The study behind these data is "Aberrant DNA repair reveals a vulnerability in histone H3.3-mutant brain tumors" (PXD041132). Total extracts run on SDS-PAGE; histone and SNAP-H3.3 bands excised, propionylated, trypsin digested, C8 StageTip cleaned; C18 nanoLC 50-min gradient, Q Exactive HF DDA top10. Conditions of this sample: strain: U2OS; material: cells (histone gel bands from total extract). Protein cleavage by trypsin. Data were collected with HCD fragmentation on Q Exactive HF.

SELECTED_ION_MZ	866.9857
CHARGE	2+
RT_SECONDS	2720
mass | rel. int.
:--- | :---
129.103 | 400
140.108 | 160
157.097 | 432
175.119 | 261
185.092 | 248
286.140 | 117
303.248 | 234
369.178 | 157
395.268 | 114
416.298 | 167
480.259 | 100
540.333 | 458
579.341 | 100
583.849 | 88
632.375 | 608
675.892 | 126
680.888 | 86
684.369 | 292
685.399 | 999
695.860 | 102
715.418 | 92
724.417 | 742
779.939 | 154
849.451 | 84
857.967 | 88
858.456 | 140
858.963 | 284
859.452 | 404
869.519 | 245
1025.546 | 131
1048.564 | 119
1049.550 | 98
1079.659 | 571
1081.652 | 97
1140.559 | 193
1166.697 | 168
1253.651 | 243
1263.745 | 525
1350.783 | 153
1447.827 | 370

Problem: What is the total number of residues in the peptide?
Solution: 16 amino acid residues.

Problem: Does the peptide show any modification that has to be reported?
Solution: Yes, the peptide bears propionylation on K10.

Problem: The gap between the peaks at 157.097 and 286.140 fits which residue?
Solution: That is a gap of 129.043, so it matches glutamate (E) (residue mass 129.043).

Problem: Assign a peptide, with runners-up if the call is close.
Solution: GVEPSPSPIK[Propionyl]PGDIKR, strong, 90%

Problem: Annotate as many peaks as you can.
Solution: a2 129.10 | b2 157.10 | y1 175.12 | internal-PS 185.09 | b3 286.14 | internal-PSPS 369.18 | internal-PIK[Propionyl] 395.27 | y3 416.30 | y9++ 540.33 | y10++ 583.85 | y11++ 632.38 | y12++ 675.89 | y6 685.40 | y13-H2O++ 715.42 | y13++ 724.42 | y7 869.52 | b10 1048.56 | y9 1079.66 | y10 1166.70 | y11 1263.75 | y12 1350.78 | y13 1447.83

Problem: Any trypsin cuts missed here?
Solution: Missed after K15; count 1.